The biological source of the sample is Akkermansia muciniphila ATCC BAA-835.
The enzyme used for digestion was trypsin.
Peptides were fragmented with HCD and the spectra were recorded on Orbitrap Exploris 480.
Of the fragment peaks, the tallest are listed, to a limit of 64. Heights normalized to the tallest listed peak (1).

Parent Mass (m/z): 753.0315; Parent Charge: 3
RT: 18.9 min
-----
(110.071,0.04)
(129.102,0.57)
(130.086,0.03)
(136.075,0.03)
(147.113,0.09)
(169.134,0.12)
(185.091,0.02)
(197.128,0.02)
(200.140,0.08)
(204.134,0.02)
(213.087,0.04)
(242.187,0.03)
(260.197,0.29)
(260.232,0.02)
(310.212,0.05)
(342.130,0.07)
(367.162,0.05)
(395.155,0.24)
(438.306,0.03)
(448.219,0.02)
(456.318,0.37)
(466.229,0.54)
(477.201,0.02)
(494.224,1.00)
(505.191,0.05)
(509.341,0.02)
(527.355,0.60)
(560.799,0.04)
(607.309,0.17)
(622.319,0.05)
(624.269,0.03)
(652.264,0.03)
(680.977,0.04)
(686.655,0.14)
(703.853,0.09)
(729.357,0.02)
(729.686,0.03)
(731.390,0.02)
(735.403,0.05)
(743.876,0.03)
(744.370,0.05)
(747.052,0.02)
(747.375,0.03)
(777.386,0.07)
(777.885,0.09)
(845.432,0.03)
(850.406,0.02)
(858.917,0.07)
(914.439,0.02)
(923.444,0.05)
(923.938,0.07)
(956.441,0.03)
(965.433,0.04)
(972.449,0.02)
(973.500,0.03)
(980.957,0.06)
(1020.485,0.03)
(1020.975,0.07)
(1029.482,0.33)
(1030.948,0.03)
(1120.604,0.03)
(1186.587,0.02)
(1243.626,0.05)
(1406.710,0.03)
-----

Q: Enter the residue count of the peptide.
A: The peptide is 20 residues long.

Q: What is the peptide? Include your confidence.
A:
1. AKPDEYFYGGGVQNGRFSHK, 0.99

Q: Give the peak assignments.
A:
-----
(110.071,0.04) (immonium H)
(129.102,0.57) (y1-H2O)
(130.086,0.03) (y1-NH3)
(136.075,0.03) (immonium Y)
(147.113,0.09) (y1)
(169.134,0.12) (?)
(185.091,0.02) (?)
(197.128,0.02) (?)
(200.140,0.08) (b2)
(204.134,0.02) (?)
(213.087,0.04) (?)
(242.187,0.03) (?)
(260.197,0.29) (?)
(260.232,0.02) (?)
(310.212,0.05) (?)
(342.130,0.07) (internal PDE)
(367.162,0.05) (?)
(395.155,0.24) (?)
(438.306,0.03) (?)
(448.219,0.02) (?)
(456.318,0.37) (?)
(466.229,0.54) (?)
(477.201,0.02) (?)
(494.224,1.00) (?)
(505.191,0.05) (internal PDEY)
(509.341,0.02) (?)
(527.355,0.60) (?)
(560.799,0.04) (?)
(607.309,0.17) (?)
(622.319,0.05) (y12(2+))
(624.269,0.03) (?)
(652.264,0.03) (internal PDEYF)
(680.977,0.04) (?)
(686.655,0.14) (y18(3+))
(703.853,0.09) (y13(2+))
(729.357,0.02) (y19(3+))
(729.686,0.03) (y19(3+)+i)
(731.390,0.02) (y6)
(735.403,0.05) (?)
(743.876,0.03) (?)
(744.370,0.05) (?)
(747.052,0.02) (?)
(747.375,0.03) (?)
(777.386,0.07) (y14(2+))
(777.885,0.09) (y14(2+)+i)
(845.432,0.03) (y7)
(850.406,0.02) (y15-NH3(2+))
(858.917,0.07) (y15(2+))
(914.439,0.02) (y16-H2O(2+))
(923.444,0.05) (y16(2+))
(923.938,0.07) (y16(2+)+i)
(956.441,0.03) (?)
(965.433,0.04) (?)
(972.449,0.02) (y17-NH3(2+))
(973.500,0.03) (y8)
(980.957,0.06) (y17(2+))
(1020.485,0.03) (y18-H2O(2+))
(1020.975,0.07) (y18-NH3(2+))
(1029.482,0.33) (y18(2+))
(1030.948,0.03) (?)
(1120.604,0.03) (?)
(1186.587,0.02) (y11)
(1243.626,0.05) (y12)
(1406.710,0.03) (y13)
-----